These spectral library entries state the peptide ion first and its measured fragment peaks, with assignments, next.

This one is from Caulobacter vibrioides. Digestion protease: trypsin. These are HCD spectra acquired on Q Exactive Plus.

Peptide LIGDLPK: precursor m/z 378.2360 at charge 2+
productMz: 70.066 | intensity: 497 | label: imm(P)
productMz: 84.081 | intensity: 241 | label: imm(K-17)
productMz: 86.097 | intensity: 9999 | label: imm(L/I)
productMz: 101.108 | intensity: 122 | label: imm(K)
productMz: 129.102 | intensity: 423 | label: y1-18
productMz: 147.113 | intensity: 381 | label: y1
productMz: 157.134 | intensity: 358
productMz: 167.093 | intensity: 112
productMz: 175.119 | intensity: 117
productMz: 195.088 | intensity: 128
productMz: 199.180 | intensity: 3469 | label: a2
productMz: 226.155 | intensity: 538 | label: y2-18
productMz: 227.176 | intensity: 296 | label: b2
productMz: 239.113 | intensity: 189
productMz: 244.165 | intensity: 3720 | label: y2
productMz: 286.140 | intensity: 414 | label: internal-IGD
productMz: 327.178 | intensity: 135
productMz: 357.250 | intensity: 603 | label: y3
productMz: 516.291 | intensity: 227
productMz: 529.298 | intensity: 1986 | label: y5
productMz: 573.337 | intensity: 319
productMz: 642.380 | intensity: 600 | label: y6
Confidence: near certain, 99%

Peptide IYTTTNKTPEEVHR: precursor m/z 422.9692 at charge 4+
productMz: 66.807 | intensity: 683
productMz: 69.071 | intensity: 984
productMz: 70.066 | intensity: 1722 | label: imm(P)
productMz: 72.082 | intensity: 660 | label: imm(V)
productMz: 74.061 | intensity: 1753 | label: imm(T)
productMz: 84.045 | intensity: 357 | label: imm(E-18)
productMz: 84.081 | intensity: 581 | label: imm(K-17)
productMz: 86.097 | intensity: 9999 | label: imm(L/I)
productMz: 87.056 | intensity: 353 | label: imm(N)
productMz: 91.055 | intensity: 143
productMz: 102.055 | intensity: 341 | label: imm(E)
productMz: 110.072 | intensity: 635 | label: imm(H)
productMz: 112.076 | intensity: 177
productMz: 119.049 | intensity: 244
productMz: 129.102 | intensity: 1531
productMz: 130.086 | intensity: 1068
productMz: 136.076 | intensity: 7065 | label: imm(Y)
productMz: 156.593 | intensity: 229 | label: y2^2
productMz: 157.097 | intensity: 408
productMz: 159.076 | intensity: 127
productMz: 175.107 | intensity: 655 | label: internal-TT-28
productMz: 175.119 | intensity: 1150 | label: y1
productMz: 185.092 | intensity: 494 | label: internal-TT-18
productMz: 192.102 | intensity: 1247
productMz: 199.108 | intensity: 229 | label: internal-TP
productMz: 203.102 | intensity: 458 | label: internal-TT
productMz: 206.127 | intensity: 148 | label: y3^2
productMz: 209.092 | intensity: 176 | label: internal-PE-18
productMz: 216.098 | intensity: 227 | label: internal-TN
productMz: 226.118 | intensity: 632
productMz: 227.102 | intensity: 183 | label: internal-PE
productMz: 237.123 | intensity: 895 | label: internal-YT-28
productMz: 243.145 | intensity: 498 | label: internal-NK
productMz: 247.108 | intensity: 198 | label: internal-YT-18
productMz: 249.160 | intensity: 1018 | label: a2
productMz: 265.119 | intensity: 194 | label: internal-YT
productMz: 277.153 | intensity: 151 | label: b2
productMz: 295.151 | intensity: 162 | label: y2-17
productMz: 309.156 | intensity: 156
productMz: 312.178 | intensity: 561 | label: y2
productMz: 344.194 | intensity: 128 | label: internal-TNK
productMz: 383.203 | intensity: 142
productMz: 383.696 | intensity: 511 | label: y6^2
productMz: 411.247 | intensity: 443 | label: y3
productMz: 445.240 | intensity: 203 | label: internal-TTNK
productMz: 540.289 | intensity: 536 | label: y4
productMz: 546.287 | intensity: 160 | label: y9-18^2
productMz: 669.333 | intensity: 262 | label: y5
productMz: 766.383 | intensity: 1605 | label: y6
productMz: 867.431 | intensity: 361 | label: y7
Confidence: near certain, 99%

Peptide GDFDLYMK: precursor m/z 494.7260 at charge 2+
productMz: 70.066 | intensity: 679
productMz: 72.082 | intensity: 655
productMz: 75.056 | intensity: 166
productMz: 84.045 | intensity: 510
productMz: 84.082 | intensity: 1099 | label: imm(K-17)
productMz: 86.097 | intensity: 4243 | label: imm(L/I)
productMz: 88.040 | intensity: 323 | label: imm(D)
productMz: 91.055 | intensity: 165
productMz: 97.299 | intensity: 162
productMz: 101.071 | intensity: 1341
productMz: 102.055 | intensity: 120
productMz: 104.053 | intensity: 346 | label: imm(M)
productMz: 110.072 | intensity: 961
productMz: 119.049 | intensity: 184
productMz: 120.081 | intensity: 9999 | label: imm(F)
productMz: 127.050 | intensity: 4028
productMz: 129.102 | intensity: 1125 | label: y1-18
productMz: 130.086 | intensity: 1252 | label: y1-17
productMz: 136.076 | intensity: 5346 | label: imm(Y)
productMz: 143.081 | intensity: 100
productMz: 145.061 | intensity: 1682 | label: a2
productMz: 147.113 | intensity: 2612 | label: y1
productMz: 173.056 | intensity: 1477 | label: b2
productMz: 175.119 | intensity: 149
productMz: 186.087 | intensity: 320
productMz: 200.165 | intensity: 191
productMz: 201.123 | intensity: 373 | label: internal-DL-28
productMz: 201.168 | intensity: 410
productMz: 217.097 | intensity: 386
productMz: 223.155 | intensity: 483
productMz: 228.313 | intensity: 158
productMz: 229.118 | intensity: 543 | label: internal-DL
productMz: 235.107 | intensity: 1506 | label: internal-DF-28
productMz: 249.159 | intensity: 191 | label: internal-LY-28
productMz: 251.068 | intensity: 3423
productMz: 251.150 | intensity: 748
productMz: 258.145 | intensity: 189
productMz: 260.145 | intensity: 114 | label: y2-18
productMz: 263.102 | intensity: 937 | label: internal-DF
productMz: 267.115 | intensity: 340 | label: internal-YM-28
productMz: 274.118 | intensity: 449
productMz: 277.155 | intensity: 530 | label: internal-LY
productMz: 278.154 | intensity: 2499 | label: y2
productMz: 295.110 | intensity: 121 | label: internal-YM
productMz: 302.112 | intensity: 129 | label: b3-18
productMz: 343.172 | intensity: 551
productMz: 345.153 | intensity: 130
productMz: 347.191 | intensity: 344
productMz: 376.185 | intensity: 614 | label: internal-FDL
productMz: 392.180 | intensity: 727 | label: internal-DLY
productMz: 417.142 | intensity: 146 | label: b4-18
productMz: 418.230 | intensity: 353
productMz: 435.233 | intensity: 126
productMz: 436.235 | intensity: 148
productMz: 441.215 | intensity: 1319 | label: y3
productMz: 456.255 | intensity: 443
productMz: 531.324 | intensity: 115
productMz: 539.250 | intensity: 175 | label: internal-FDLY
productMz: 554.299 | intensity: 1575 | label: y4
productMz: 569.339 | intensity: 359
productMz: 573.320 | intensity: 146
productMz: 582.302 | intensity: 124
productMz: 594.293 | intensity: 139
productMz: 600.315 | intensity: 146
productMz: 669.327 | intensity: 1649 | label: y5
productMz: 717.399 | intensity: 168
productMz: 760.098 | intensity: 117
productMz: 816.393 | intensity: 749 | label: y6
Confidence: near certain, 99%